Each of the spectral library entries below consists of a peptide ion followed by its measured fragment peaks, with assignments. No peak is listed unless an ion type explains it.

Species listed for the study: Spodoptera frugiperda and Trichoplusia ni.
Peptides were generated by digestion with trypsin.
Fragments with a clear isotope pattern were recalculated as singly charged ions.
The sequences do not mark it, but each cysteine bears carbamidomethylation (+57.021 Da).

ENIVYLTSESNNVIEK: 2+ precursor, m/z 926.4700
- 1396.7115; 39 [y12]
- 1233.6243; 43 [y11]
- 1120.5403; 72 [y10]
- 1019.5102; 15 [y9]
- 932.4869; 13 [y8]
- 389.2418; 15 [y3]
- 357.1786; 62 [b3]
- 339.1638; 25 [b3-H2O]
- 244.0923; 100 [b2]
- 226.0818; 15 [b2-H2O]
Posterior probability: 99%

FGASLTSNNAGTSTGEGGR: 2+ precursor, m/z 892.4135
- 1421.6714; 9 [y15]
- 1308.5757; 100 [y14]
- 1207.5327; 75 [y13]
- 1190.5092; 4 [y13-NH3]
- 1120.4983; 33 [y12]
- 1006.4567; 22 [y11]
- 821.3751; 44 [y9]
- 764.3452; 6 [y8]
- 663.3091; 13 [y7]
- 576.2777; 6 [y6]
- 475.2274; 11 [y5]
- 363.1656; 5 [b4]
- 345.1559; 9 [b4-H2O]
- 289.1613; 11 [y3]
- 276.1345; 6 [b3]
- 205.0978; 18 [b2]
- 175.1188; 3 [y1]
- 120.0808; 4 [Imm-F]
Posterior probability: 99%